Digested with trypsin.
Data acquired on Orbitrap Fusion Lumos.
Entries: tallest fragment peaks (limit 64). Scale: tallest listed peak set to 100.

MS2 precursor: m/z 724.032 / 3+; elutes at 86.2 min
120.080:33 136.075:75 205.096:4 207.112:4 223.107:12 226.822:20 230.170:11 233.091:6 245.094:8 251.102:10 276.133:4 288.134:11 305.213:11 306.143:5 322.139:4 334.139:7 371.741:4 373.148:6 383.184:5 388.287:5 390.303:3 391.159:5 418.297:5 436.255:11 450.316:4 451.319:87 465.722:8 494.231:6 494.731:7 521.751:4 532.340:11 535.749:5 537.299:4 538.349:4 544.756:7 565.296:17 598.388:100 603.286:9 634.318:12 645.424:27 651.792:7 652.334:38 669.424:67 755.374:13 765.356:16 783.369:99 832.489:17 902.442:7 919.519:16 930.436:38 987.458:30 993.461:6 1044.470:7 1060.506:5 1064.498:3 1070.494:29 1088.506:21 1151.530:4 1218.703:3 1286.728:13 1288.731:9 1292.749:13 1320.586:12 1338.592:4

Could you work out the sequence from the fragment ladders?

The uncharged mass of the precursor at m/z 724.032 (3+) is 2169.074 Da.

y ladder as read from the C-terminus, with water plus a proton (19.018) as the base:
y1 451.319: +432.301 = K(+304.21)
y2 598.388: +147.069 = F
y3 669.424: +71.036 = A
y4 832.489: +163.065 = Y
y5 919.519: +87.030 = S
Last y ion to MH+: 1250.56 = a gap (residues unknown)

b series, N-terminal end first, starting from the mass of a proton (1.007):
b1 436.255: +435.248 = M with the terminal +304.21
b2 565.296: +129.041 = E
b3 652.334: +87.038 = S
b4 783.369: +131.035 = M
b5 930.436: +147.067 = F
b6 987.458: +57.022 = G
b7 1088.506: +101.048 = T
b9 1338.592: +250.086 = a gap consistent with C + F, or S + Y

Across the two ladders, b 1088.506 to the complement of y 919.519: 163.06 = Y

[TMTpro]-MESMFGTYSYAFK[TMTpro] is the matched peptide, and its calculated mass is 2169.077 Da.

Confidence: 0.99
Matched peaks:
| m/z | ion |
|---|---|
| 120.08 | immonium F |
| 136.08 | immonium Y |
| 205.10 | internal FG |
| 223.11 | internal YS-CO |
| 233.09 | internal YS-H2O |
| 251.10 | internal YS |
| 288.13 | internal FGT-H2O |
| 305.21 | tag ion |
| 306.14 | internal FGT |
| 322.14 | internal GTY |
| 436.26 | b1 |
| 451.32 | y1 |
| 537.30 | a2 |
| 565.30 | b2 |
| 598.39 | y2 |
| 634.32 | b3-H2O |
| 652.33 | b3 |
| 669.42 | y3 |
| 755.37 | a4 |
| 765.36 | b4-H2O |
| 783.37 | b4 |
| 832.49 | y4 |
| 902.44 | a5 |
| 919.52 | y5 |
| 930.44 | b5 |
| 987.46 | b6 |
| 1060.51 | a7 |
| 1070.49 | b7-H2O |
| 1088.51 | b7 |
| 1320.59 | b9-H2O |
| 1338.59 | b9 |